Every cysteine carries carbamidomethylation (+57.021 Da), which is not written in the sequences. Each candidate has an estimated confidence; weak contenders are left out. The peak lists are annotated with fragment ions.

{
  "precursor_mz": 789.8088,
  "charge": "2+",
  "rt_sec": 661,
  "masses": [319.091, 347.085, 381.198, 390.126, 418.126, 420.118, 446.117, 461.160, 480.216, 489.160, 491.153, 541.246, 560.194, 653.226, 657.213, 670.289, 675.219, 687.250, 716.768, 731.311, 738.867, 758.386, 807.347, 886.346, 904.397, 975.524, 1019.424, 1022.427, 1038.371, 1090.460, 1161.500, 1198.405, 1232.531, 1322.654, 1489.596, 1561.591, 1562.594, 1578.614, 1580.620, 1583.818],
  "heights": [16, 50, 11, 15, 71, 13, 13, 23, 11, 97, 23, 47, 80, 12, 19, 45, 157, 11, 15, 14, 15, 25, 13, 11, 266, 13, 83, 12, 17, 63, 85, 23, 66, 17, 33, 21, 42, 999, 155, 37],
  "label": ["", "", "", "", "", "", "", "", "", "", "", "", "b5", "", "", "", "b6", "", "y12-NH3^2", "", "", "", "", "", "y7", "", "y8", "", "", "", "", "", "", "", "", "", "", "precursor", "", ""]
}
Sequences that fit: {"EEGDEDEEDEVQR": 0.60, "something else": 0.40}
Observed mass: 1577.603 Da

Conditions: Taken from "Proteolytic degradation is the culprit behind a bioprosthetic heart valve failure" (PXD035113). The sample material stems from Homo sapiens. Digestion of the proteins employed trypsin. Instrument for these spectra: maXis.